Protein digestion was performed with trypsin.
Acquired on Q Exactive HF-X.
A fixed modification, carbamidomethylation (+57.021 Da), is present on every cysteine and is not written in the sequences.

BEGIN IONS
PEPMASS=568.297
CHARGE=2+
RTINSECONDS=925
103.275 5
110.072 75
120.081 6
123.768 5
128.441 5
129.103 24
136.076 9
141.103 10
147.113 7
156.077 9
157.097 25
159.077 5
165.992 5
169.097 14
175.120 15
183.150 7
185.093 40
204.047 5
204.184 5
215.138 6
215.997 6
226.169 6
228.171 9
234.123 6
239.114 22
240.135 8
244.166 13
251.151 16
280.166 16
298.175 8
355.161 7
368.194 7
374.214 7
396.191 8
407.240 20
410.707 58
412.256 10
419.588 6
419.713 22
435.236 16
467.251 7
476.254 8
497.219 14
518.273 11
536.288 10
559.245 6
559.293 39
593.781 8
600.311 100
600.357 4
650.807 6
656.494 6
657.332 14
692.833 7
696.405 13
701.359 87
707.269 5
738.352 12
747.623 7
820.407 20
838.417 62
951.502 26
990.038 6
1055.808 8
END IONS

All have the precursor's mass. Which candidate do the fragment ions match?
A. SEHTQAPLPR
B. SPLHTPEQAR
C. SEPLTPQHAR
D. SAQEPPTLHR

Answer: B
Matched ions (b and y): 1 for A, 12 for B, 1 for C and 2 for D.

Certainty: confident, 99%
Matched peaks: 175.120 -> y1; 374.214 -> y3; 600.311 -> y5; 701.359 -> y6; 838.417 -> y7; 419.713 -> y7 2+; 951.502 -> y8; 476.254 -> y8 2+; 185.093 -> b2; 298.175 -> b3; 435.236 -> b4; 536.288 -> b5; 820.407 -> y7-H2O; 410.707 -> y7-H2O 2+; 467.251 -> y8-H2O 2+; 280.166 -> b3-H2O; 518.273 -> b5-H2O; 157.097 -> a2; 407.240 -> a4; 559.293 -> parent-H2O 2+; 239.114 -> int. HT; 251.151 -> int. LH; 355.161 -> int. PEQ; 110.072 -> imm H